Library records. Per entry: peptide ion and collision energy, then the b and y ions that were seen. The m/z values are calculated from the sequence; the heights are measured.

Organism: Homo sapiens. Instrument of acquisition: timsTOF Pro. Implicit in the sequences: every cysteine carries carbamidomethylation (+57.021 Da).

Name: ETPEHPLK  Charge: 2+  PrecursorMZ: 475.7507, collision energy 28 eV
260.197=60% "y2"
357.250=46% "y3"
494.309=69% "y4"
623.351=100% "y5"
691.305=49% "b6"
720.404=42% "y6"
804.389=85% "b7"
821.452=35% "y7"

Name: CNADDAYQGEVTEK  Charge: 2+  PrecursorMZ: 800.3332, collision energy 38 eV
275.081=100% "b2"
346.118=28% "b3"
377.203=96% "y3"
461.145=37% "b4"
476.271=34% "y4"
576.172=32% "b5"
605.314=93% "y5"
647.209=54% "b6"
662.336=66% "y6"
790.394=52% "y7"
810.272=51% "b7"
938.331=45% "b8"
953.457=34% "y8"
1024.495=37% "y9"
1139.521=82% "y10"
1223.463=42% "b11"
1254.548=49% "y11"
1325.586=27% "y12"

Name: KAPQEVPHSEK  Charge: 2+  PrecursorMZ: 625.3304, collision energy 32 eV
500.246=64% "y4"
597.299=66% "y5"
696.367=59% "y6"
825.410=40% "y7"
887.473=83% "b8"
953.469=34% "y8"
1050.521=41% "y9"
1121.559=100% "y10"

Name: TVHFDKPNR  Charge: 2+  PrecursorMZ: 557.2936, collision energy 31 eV
338.182=43% "b3"
386.215=49% "y3"
514.310=50% "y4"
629.337=39% "y5"
776.405=100% "y6"
913.464=37% "y7"